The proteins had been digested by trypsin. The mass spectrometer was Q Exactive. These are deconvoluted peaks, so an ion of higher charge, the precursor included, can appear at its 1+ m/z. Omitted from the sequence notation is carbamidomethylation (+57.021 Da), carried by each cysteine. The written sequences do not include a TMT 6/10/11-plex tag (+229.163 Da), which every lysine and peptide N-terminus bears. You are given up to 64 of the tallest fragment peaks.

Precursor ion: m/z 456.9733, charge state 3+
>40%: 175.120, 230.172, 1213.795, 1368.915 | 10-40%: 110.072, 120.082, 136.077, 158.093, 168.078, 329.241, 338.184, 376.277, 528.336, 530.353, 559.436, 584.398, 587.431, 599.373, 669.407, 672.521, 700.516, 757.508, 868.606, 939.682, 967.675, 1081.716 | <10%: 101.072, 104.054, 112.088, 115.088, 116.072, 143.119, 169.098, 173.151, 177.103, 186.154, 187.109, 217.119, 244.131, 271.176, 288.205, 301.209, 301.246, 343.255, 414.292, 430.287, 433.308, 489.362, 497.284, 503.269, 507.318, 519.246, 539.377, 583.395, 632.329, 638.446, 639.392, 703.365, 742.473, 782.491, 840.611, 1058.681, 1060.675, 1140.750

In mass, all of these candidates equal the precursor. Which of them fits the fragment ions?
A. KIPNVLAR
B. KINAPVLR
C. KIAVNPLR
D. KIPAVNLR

D (KIPAVNLR). The b and y ion matches total 5 for A, 7 for B, 7 for C and 9 for D.

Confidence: high, 99%
Marked peaks: 112.088 [imm(R-NH3)], 158.093 [y1-NH3], 175.120 [y1], 230.172 [whole tag], 271.176 [y2-NH3], 288.205 [y2], 559.436 [a1], 587.431 [b1], 669.407 [y6], 672.521 [a2], 700.516 [b2], 782.491 [y7], 840.611 [a4], 868.606 [b4], 939.682 [a5], 967.675 [b5], 1081.716 [b6], 1368.915 [parent]